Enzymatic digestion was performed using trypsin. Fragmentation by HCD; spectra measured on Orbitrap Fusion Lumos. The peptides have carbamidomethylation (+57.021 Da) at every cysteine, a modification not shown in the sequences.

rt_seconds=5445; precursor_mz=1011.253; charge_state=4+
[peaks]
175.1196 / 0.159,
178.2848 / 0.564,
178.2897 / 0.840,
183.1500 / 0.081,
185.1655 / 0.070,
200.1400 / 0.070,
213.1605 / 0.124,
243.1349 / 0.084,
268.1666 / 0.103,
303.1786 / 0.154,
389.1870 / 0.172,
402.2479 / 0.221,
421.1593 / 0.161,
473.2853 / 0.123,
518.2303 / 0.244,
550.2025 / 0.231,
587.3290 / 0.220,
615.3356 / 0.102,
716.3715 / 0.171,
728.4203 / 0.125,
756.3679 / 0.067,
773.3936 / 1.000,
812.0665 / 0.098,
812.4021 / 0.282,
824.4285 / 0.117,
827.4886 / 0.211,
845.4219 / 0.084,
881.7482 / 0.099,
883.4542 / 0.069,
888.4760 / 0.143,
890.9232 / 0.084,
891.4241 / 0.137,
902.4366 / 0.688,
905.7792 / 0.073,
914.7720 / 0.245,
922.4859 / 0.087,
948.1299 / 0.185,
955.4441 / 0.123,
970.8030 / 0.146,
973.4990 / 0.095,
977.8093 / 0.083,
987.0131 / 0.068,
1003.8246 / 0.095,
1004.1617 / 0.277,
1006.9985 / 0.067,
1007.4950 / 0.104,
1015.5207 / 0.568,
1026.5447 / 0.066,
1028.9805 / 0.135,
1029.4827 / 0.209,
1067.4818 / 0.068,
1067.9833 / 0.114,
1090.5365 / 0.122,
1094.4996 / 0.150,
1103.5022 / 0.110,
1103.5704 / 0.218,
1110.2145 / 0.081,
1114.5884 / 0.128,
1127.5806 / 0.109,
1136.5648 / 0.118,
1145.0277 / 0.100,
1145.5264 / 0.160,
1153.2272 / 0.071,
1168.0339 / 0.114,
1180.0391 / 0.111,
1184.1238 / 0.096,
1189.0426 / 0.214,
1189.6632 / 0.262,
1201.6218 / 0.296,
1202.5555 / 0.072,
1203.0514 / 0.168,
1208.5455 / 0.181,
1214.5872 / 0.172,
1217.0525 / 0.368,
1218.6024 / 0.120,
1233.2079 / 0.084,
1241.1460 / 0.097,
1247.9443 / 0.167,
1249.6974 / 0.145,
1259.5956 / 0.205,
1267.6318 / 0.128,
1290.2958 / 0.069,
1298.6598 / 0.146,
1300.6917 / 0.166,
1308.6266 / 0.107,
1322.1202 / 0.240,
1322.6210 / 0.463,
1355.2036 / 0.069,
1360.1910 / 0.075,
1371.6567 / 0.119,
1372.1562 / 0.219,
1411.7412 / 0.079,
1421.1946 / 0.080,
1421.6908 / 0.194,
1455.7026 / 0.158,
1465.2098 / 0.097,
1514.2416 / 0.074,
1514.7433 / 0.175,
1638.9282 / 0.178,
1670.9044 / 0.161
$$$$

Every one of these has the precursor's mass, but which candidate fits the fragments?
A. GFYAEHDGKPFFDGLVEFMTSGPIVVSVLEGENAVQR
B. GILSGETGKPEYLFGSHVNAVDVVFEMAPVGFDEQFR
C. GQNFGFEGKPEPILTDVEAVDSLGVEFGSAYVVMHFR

It is A, GFYAEHDGKPFFDGLVEFMTSGPIVVSVLEGENAVQR.

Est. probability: 0.99
Annotated peaks: y1 (175.1196), int(GPI) (268.1666), y2 (303.1786), y3 (402.2479), y4 (473.2853), y5 (587.3290), y6 (716.3715), y7-NH3 (756.3679), y7 (773.3936), b24+++ (881.7482), b16++ (890.9232), b16++ isotope (891.4241), y8 (902.4366), b25+++ (914.7720), b17++ (955.4441), prec-NH3++++ (1006.9985), y9 (1015.5207), b18++ (1028.9805), b18++ isotope (1029.4827), b30+++ (1090.5365), b19++ (1094.4996), y10 (1114.5884), b20++ (1145.0277), b20++ isotope (1145.5264), y11 (1201.6218), b22-NH3++ (1208.5455), b22++ (1217.0525), y12 (1300.6917), b24++ (1322.1202), b24++ isotope (1322.6210), b25++ (1371.6567), b25++ isotope (1372.1562), b26++ (1421.1946), b26++ isotope (1421.6908), b27-H2O++ (1455.7026), b28++ (1514.2416), b28++ isotope (1514.7433)